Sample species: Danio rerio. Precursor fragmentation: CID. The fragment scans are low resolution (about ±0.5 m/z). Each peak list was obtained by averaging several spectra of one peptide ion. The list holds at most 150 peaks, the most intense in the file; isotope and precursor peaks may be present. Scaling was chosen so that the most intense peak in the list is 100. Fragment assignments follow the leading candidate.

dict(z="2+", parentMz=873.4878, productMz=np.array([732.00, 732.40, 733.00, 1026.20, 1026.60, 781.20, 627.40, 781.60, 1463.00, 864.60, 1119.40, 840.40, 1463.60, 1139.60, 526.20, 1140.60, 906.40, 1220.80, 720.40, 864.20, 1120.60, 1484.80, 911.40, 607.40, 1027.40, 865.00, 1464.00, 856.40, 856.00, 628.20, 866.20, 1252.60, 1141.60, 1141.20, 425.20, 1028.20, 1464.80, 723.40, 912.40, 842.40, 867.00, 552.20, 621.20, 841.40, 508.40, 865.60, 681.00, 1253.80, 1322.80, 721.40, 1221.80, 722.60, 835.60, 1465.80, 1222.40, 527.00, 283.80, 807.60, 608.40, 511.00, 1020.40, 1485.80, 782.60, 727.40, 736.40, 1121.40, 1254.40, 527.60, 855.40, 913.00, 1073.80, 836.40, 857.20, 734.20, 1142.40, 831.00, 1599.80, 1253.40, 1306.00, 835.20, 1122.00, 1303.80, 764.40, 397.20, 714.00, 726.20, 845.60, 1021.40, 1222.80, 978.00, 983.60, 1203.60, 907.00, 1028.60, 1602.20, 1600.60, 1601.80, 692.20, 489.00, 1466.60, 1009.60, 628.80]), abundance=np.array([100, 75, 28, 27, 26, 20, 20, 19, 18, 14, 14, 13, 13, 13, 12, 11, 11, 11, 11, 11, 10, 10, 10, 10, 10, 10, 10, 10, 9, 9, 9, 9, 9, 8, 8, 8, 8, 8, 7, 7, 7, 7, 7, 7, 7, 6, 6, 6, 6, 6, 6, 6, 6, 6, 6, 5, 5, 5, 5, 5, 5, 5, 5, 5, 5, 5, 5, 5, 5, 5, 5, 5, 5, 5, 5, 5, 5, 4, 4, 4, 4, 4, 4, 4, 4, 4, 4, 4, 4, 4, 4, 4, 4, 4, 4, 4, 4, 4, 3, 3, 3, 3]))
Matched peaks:
ion	m/z
y3+	425.20
y4+	526.20
y5+	627.40
y6+	726.20
y7+	840.40
y8+	911.40
y9+	1026.20
y10+	1139.60
y11+	1252.60
y13+	1463.00
y13++	732.00
y14++	781.60
b6+	607.40
b7+	720.40
b8+	835.60
b9+	906.40
b12+	1220.80
b14+	1484.80
b15+	1599.80
b12-NH3+	1203.60
b13-H2O+	1303.80
parent-H2O++	864.60
b6+ iso1	608.40
b7+ iso1	721.40
y7+ iso1	841.40
y8+ iso1	912.40
b12+ iso1	1221.80
y11+ iso1	1253.40
b14+ iso1	1485.80
First choice: AIVPILLDANVTTYDK, 99%
Formula: C80H132N18O25
Theoretical neutral mass: 1744.9611 Da
Intensity explained: 40%
Bond coverage: 13 of 15
Order not fixed by the main ion series: A1-I2, P4-I5